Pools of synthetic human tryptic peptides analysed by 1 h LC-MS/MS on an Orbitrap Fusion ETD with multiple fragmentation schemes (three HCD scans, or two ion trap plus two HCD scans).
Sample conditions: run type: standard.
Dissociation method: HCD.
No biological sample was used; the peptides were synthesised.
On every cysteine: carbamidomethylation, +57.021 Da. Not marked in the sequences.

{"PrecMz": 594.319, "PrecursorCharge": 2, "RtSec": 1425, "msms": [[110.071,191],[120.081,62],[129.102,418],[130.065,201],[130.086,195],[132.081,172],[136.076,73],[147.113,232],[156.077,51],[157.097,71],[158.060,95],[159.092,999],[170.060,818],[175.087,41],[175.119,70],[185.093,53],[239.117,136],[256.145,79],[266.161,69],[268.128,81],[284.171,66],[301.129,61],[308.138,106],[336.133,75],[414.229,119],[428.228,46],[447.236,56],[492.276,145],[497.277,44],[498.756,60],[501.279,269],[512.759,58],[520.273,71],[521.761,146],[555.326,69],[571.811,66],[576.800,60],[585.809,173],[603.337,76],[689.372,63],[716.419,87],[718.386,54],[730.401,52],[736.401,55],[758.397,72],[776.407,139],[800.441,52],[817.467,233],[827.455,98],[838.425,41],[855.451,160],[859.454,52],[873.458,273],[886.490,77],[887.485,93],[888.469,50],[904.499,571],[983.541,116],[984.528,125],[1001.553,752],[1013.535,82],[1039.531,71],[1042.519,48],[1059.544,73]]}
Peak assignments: {"147.11": "y1 +K", "284.17": "y2 +H", "447.24": "y3 +Y", "603.34": "y4 +R", "716.42": "y5 +L", "817.47": "y6 +T", "904.50": "y7 +S", "1001.55": "y8 +P", "501.28": "y8++", "129.10": "y1-H2O", "130.09": "y1-NH3", "266.16": "y2-H2O", "800.44": "y6-NH3", "886.49": "y7-H2O", "983.54": "y8-H2O", "984.53": "y8-NH3", "492.28": "y8-H2O++", "512.76": "b8-NH3++", "256.15": "a2", "585.81": "precursor-NH3++", "157.10": "internal-PS-CO", "185.09": "internal-PS", "301.13": "internal-YH", "555.33": "internal-PSTLR", "718.39": "internal-PSTLRY", "110.07": "Imm-H", "136.08": "Imm-Y", "159.09": "Imm-W"}
Top candidate: WPSTLRYHK - very high
Mods: none | Elemental formula: C56H82N16O13 | Bonds covered: 8 of 8 | Neutral mass: 1186.623 Da | Residues the ladder does not order: none